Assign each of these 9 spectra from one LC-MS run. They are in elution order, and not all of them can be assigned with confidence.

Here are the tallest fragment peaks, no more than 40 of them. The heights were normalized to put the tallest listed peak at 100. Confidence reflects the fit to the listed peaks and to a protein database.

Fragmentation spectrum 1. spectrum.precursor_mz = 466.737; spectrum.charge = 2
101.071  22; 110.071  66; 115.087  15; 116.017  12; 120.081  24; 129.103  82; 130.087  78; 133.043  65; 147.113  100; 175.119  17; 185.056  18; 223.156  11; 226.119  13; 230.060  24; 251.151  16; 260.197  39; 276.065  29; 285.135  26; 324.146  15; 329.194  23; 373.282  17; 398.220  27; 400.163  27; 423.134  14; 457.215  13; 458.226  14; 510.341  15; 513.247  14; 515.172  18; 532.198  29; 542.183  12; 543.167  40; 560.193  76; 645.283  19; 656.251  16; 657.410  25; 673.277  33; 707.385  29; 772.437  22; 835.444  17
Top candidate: C(cam)DFHILK
Conf.: almost certain
Annotated peaks: {"y1": 147.113, "y1-H2O": 129.103, "y1-NH3": 130.087, "b4": 560.193, "imm H": 110.071, "a1": 133.043, "y2": 260.197, "b5": 673.277, "a4": 532.198, "b2": 276.065, "internal FHI": 398.220, "internal DFH": 400.163, "internal FH": 285.135, "y5": 657.410, "imm F": 120.081, "y6": 772.437, "a5": 645.283, "y3": 373.282, "internal HI": 251.151, "y4": 510.341, "precursor-NH3²⁺": 458.226, "internal DFHI": 513.247, "b3": 423.134, "b4-H2O": 542.183, "internal HI-CO": 223.156}

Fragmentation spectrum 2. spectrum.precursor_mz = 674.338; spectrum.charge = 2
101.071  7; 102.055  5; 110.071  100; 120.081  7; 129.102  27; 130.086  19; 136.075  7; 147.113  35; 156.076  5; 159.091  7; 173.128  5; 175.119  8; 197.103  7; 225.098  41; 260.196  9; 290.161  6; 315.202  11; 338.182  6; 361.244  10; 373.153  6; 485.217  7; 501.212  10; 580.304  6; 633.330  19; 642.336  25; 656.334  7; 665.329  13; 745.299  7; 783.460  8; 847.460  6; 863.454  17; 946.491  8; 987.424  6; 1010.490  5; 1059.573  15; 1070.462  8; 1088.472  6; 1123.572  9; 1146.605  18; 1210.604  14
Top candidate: HSLM(ox)PM(diox)LETLK
Conf.: highly likely
Annotated peaks: {"imm H": 110.071, "b2": 225.098, "y1": 147.113, "y1-H2O": 129.102, "precursor-CH4SO²⁺": 642.336, "y1-NH3": 130.086, "y10-CH4SO": 1146.605, "y7": 863.454, "y9-CH4SO": 1059.573, "y10": 1210.604, "precursor-H2O²⁺": 665.329, "y3": 361.244, "y9": 1123.572, "y2": 260.196, "y8-CH4SO": 946.491, "b9-H2O": 1070.462, "a2": 197.103, "b4": 485.217, "b6": 745.299, "b6²⁺": 373.153, "b9": 1088.472, "b8": 987.424, "b3": 338.182, "y8": 1010.490, "imm E": 102.055}

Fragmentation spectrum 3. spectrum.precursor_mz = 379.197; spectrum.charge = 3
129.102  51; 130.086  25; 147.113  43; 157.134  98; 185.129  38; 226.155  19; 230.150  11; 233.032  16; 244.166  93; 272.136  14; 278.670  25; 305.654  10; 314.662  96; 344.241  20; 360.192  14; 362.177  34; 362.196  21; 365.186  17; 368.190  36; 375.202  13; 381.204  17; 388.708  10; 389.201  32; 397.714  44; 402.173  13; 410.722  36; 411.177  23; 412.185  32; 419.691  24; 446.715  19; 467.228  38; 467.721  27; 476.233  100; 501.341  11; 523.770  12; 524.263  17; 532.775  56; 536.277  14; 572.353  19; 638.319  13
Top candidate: ALLDIGRDPK with a calcium ion in place of two protons (+37.947 Da) (unlocalised)
Conf.: highly likely
Annotated peaks: {"y8²⁺": 476.233, "a2": 157.134, "y2": 244.166, "y9²⁺": 532.775, "y1-H2O": 129.102, "y1": 147.113, "b2": 185.129, "y8-H2O²⁺": 467.228, "b7²⁺": 389.201, "y8-NH3²⁺": 467.721, "y1-NH3": 130.086, "y7²⁺": 419.691, "y7-NH3²⁺": 411.177, "y2-H2O": 226.155, "b8²⁺": 446.715, "y9-NH3²⁺": 524.263, "internal RD": 272.136, "y9-H2O²⁺": 523.770}

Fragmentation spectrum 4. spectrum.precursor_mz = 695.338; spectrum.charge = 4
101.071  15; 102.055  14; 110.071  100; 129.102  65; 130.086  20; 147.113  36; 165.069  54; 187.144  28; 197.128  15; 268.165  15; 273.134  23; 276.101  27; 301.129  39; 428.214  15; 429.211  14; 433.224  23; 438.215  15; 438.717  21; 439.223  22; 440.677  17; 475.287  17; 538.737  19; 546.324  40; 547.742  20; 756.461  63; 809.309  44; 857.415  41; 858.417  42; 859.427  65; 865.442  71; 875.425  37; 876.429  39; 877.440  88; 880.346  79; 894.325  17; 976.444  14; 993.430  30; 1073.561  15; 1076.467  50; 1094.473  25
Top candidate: MQTTIKENMDNLHTSMM(ox)PLATNLK
Conf.: less likely
Alternatives: M(ox)QTTIKENVDNLHTSM(diox)MPLATNLK, less likely; M(ox)QTTIKENVDNLHTSMM(diox)PLATNLK, less likely
Annotated peaks for the leading candidate: {"imm H": 110.071, "y1-H2O": 129.102, "y7": 756.461, "y5": 546.324, "y1": 147.113, "y1-NH3": 130.086, "y4": 475.287, "imm Q": 101.071, "imm E": 102.055}

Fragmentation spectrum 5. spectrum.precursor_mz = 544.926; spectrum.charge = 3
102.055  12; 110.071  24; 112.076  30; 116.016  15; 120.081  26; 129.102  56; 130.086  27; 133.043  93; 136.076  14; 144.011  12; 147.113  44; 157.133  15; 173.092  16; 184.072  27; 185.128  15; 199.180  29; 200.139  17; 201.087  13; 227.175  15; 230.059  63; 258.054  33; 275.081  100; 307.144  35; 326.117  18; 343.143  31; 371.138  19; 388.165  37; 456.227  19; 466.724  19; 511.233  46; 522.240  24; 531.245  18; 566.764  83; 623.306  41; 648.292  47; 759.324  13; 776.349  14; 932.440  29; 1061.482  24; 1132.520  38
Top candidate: C(cam)NLLAEK(fo)QHGFC(cam)K
Conf.: highly likely
Annotated peaks: {"b2": 275.081, "a1": 133.043, "y9²⁺": 566.764, "y1-H2O": 129.102, "y5": 648.292, "y4": 511.233, "y1": 147.113, "y10²⁺": 623.306, "y9": 1132.520, "b3": 388.165, "y2": 307.144, "b2-NH3": 258.054, "internal LL-CO": 199.180, "y7": 932.440, "y1-NH3": 130.086, "imm F": 120.081, "imm H": 110.071, "y8-H2O²⁺": 522.240, "y8": 1061.482, "b3-NH3": 371.138, "y7²⁺": 466.724, "y8²⁺": 531.245, "internal AE-CO": 173.092, "internal LA-CO": 157.133, "internal LA": 185.128, "internal LL": 227.175, "y6": 776.349, "y6-NH3": 759.324, "internal AE": 201.087, "imm E": 102.055}

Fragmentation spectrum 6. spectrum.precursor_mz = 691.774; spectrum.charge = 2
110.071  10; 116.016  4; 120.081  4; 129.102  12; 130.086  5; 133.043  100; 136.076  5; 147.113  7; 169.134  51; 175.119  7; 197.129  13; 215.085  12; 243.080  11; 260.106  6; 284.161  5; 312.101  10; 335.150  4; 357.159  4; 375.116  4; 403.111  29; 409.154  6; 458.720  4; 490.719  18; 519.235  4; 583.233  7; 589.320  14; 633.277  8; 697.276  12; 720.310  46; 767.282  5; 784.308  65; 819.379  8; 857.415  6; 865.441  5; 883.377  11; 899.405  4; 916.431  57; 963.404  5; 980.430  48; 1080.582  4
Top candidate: no peptide assigned

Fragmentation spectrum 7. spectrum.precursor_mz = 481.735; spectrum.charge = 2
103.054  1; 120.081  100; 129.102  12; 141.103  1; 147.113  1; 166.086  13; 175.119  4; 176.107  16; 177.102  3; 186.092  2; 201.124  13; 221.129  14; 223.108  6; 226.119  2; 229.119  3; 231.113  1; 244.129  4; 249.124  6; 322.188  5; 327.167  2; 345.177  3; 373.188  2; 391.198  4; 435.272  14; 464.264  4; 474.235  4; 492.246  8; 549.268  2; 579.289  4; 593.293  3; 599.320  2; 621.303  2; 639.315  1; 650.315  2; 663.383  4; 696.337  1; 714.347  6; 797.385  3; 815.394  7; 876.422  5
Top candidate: FTDKFTGF
Conf.: almost certain
Annotated peaks: {"imm F": 120.081, "a2": 221.129, "y1": 166.086, "b4": 492.246, "y7": 815.394, "y6": 714.347, "y2": 223.108, "b2": 249.124, "internal DK": 244.129, "b4-H2O": 474.235, "internal DKF": 391.198, "internal TDK": 345.177, "b7": 797.385, "y5": 599.320, "b5-H2O": 621.303, "internal TDK-H2O": 327.167, "b5": 639.315, "y6-H2O": 696.337, "b2-H2O": 231.113}

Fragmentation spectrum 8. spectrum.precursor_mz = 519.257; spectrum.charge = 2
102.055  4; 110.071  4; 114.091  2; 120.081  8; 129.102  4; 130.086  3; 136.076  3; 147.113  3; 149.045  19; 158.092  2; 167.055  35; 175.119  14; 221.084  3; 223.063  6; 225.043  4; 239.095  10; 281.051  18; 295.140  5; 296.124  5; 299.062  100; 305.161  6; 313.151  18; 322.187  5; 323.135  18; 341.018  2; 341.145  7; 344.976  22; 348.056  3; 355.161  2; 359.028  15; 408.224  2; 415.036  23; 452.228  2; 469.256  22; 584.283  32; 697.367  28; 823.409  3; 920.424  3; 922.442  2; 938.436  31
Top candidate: VD(-h2o)GSIDFFR
Conf.: about even
Alternatives: VDGS(-h2o)IDFFR, about even
The fragments leave the site open.
Annotated peaks for the leading candidate: {"y4": 584.283, "y8": 938.436, "y5": 697.367, "y3": 469.256, "a4": 313.151, "b4-H2O": 323.135, "y1": 175.119, "imm F": 120.081, "b4": 341.145, "y2-NH3": 305.161, "y2": 322.187, "y8-H2O": 920.424, "y7-H2O": 823.409, "y3-NH3": 452.228, "y1-NH3": 158.092, "internal D(-h2o)GSI": 355.161}

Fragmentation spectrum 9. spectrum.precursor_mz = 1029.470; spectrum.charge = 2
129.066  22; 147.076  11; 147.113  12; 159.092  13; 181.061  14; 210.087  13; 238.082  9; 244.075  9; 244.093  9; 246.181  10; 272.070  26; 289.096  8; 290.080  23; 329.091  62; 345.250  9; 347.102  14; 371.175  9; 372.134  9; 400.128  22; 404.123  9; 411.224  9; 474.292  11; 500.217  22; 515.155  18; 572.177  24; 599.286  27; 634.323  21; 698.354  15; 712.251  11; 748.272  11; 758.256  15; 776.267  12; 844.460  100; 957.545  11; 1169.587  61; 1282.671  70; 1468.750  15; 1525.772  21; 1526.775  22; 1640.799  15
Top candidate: EC(cam)GADGWIN(-nh3)DIPLC(cam)EVVK
Conf.: more likely than not
Annotated peaks: {"y7": 844.460, "y11": 1282.671, "b3-H2O": 329.091, "y10": 1169.587, "internal PLC(cam)EV": 599.286, "b2-H2O": 272.070, "b6-H2O": 572.177, "b2": 290.080, "y13 13C": 1526.775, "internal GA": 129.066, "b4-H2O": 400.128, "internal PLC(cam)E": 500.217, "y5": 634.323, "y13": 1525.772, "b5-H2O": 515.155, "y14": 1640.799, "y12": 1468.750, "internal PLC(cam)EVV": 698.354, "b7-H2O": 758.256, "b3": 347.102, "imm W": 159.092, "b7": 776.267, "y1": 147.113, "a7": 748.272, "y4": 474.292, "y8": 957.545, "y2": 246.181, "internal C(cam)GAD": 404.123, "y3": 345.250, "internal GAD": 244.093, "internal PLC(cam)": 371.175, "internal C(cam)GA": 289.096}

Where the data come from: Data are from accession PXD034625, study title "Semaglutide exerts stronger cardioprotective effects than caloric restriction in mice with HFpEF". Sample species: Mus musculus. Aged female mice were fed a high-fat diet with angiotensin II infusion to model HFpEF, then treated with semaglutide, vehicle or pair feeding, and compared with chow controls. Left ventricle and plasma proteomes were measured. Sample conditions: material: blood plasma. Enzymatic digestion was performed using trypsin. Peptide fragmentation: HCD.